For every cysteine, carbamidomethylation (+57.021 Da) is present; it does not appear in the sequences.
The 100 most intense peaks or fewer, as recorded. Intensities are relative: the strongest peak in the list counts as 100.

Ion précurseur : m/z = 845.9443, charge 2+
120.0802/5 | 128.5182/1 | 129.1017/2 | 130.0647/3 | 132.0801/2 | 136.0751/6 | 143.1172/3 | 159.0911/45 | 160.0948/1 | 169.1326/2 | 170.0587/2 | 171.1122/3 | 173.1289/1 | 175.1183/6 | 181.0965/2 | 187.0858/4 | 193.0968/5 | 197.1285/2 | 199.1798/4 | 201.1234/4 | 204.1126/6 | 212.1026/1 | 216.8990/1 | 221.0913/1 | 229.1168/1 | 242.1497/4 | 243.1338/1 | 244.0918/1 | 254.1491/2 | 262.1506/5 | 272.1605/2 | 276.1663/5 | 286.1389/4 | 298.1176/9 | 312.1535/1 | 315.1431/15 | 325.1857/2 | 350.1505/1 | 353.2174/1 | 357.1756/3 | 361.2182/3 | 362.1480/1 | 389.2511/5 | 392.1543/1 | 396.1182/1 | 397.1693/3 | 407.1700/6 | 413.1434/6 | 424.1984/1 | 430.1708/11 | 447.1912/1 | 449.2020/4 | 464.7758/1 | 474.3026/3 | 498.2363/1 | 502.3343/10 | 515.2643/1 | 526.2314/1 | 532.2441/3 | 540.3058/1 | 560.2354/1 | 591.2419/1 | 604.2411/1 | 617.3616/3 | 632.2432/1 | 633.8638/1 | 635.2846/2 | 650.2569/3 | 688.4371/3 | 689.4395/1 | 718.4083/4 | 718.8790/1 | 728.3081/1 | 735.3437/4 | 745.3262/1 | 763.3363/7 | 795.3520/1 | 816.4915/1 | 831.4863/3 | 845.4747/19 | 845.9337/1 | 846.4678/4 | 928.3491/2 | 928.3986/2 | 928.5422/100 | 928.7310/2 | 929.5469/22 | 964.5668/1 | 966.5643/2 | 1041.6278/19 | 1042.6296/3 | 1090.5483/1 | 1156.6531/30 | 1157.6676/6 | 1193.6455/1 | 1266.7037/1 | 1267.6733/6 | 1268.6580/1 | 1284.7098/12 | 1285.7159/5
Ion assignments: 175.1183 y1 +R; 276.1663 y2 +T; 389.2511 y3 +L; 502.3343 y4 +I; 617.3616 y5 +D; 718.4083 y6 +T; 831.4863 y7 +L; 928.5422 y8 +P; 464.7758 y8 2+; 1041.6278 y9 +L; 1156.6531 y10 +D; 1284.7098 y11 +Q; 221.0913 b2 +GY; 407.1700 b3 +W; 650.2569 b5 +QD; 763.3363 b6 +L; 1266.7037 y11-H2O; 1267.6733 y11-NH3; 632.2432 b5-H2O; 745.3262 b6-H2O; 193.0968 a2; 735.3437 a6; 201.1234 int(DL-CO); 229.1168 int(DL); 244.0918 int(QD); 315.1431 int(WQ); 350.1505 int(YW); 357.1756 int(QDL); 430.1708 int(WQD); 136.0751 immonium Y; 159.0911 immonium W; 160.0948 immonium W iso1; 929.5469 y8 iso1; 1042.6296 y9 iso1; 1285.7159 y11 iso1
Putative peptide: GYWQDLPLTDILTR
Certainty: 99%
Modified residues: none
Elemental formula: C78H119N19O23
Intensity explained: 69%
Bond coverage: 12 of 13
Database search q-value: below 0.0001
Protein match: Enterobactin synthase component E (entE, Q8XBV3)
Taxon: Escherichia coli
Residues the ladder does not order: G1-Y2

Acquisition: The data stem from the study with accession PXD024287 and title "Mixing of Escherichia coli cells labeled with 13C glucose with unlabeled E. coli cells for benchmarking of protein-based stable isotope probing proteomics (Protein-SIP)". The sample under study is from Escherichia coli. Recorded for this sample: strain: K-12; material: cell pellet; medium: M9 minimal medium with glucose. Enzymatic digestion was performed using trypsin. Instrument used: Q Exactive Plus. Fragmentation used: HCD.